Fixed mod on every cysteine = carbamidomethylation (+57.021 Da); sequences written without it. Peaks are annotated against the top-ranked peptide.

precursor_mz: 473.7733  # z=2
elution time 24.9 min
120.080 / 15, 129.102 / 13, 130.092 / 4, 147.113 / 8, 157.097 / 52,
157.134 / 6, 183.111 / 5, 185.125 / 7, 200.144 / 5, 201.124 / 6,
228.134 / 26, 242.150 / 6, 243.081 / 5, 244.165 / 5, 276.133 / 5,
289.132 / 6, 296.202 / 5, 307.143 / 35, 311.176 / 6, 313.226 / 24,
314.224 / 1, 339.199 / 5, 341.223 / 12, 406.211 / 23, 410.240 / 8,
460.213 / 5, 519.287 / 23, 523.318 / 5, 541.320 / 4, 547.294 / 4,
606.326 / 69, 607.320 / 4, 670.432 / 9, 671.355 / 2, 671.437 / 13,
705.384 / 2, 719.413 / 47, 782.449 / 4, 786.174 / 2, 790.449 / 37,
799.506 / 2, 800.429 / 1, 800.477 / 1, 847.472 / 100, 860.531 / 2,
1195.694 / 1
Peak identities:
- 129.102: a2
- 147.113: y1
- 157.097: b2
- 183.111: internal LS-18
- 201.124: internal LS
- 228.134: b3
- 242.150: internal GAL
- 289.132: y2-18
- 307.143: y2
- 313.226: a4
- 341.223: b4
- 406.211: y3
- 410.240: b5-18
- 519.287: y4
- 523.318: b6-18
- 606.326: y5
- 719.413: y6
- 790.449: y7
- 800.429: b8
- 847.472: y8
Top candidate: VGALSIVCK
Confidence in the match: 0.99
Elemental formula: C41H75N11O12S | Theoretical neutral mass: 945.5317 Da | Precursor error: +0.3 ppm | Matched intensity: 80% | Bonds covered: 8 of 8 | Observed mass: 945.532 Da

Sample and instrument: This one is from Cicer arietinum. Proteolysis was carried out with trypsin. These spectra were measured on TripleTOF 6600.